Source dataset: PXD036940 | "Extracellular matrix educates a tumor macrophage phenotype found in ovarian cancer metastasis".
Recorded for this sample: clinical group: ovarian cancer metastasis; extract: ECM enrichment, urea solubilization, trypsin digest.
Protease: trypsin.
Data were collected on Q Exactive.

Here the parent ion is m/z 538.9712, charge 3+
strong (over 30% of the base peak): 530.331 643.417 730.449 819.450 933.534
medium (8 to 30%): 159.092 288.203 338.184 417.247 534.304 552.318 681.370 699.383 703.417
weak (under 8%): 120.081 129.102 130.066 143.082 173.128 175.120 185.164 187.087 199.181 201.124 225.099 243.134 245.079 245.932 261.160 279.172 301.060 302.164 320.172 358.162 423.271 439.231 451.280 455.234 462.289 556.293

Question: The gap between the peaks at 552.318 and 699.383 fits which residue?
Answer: The interval measures 147.065 and matches phenylalanine (F), residue mass 147.068.

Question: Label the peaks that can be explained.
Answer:
175.12	y1
288.20	y2
417.25	y3
530.33	y4
643.42	y5
730.45	y6
201.12	b2
338.18	b3
552.32	b5
699.38	b6
320.17	b3-H2O
534.30	b5-H2O
681.37	b6-H2O
173.13	a2
225.10	int SH
243.13	int LE
439.23	int SHLT
120.08	immonium F
159.09	immonium W

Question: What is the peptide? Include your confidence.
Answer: LSHLTFWSLLELR 99%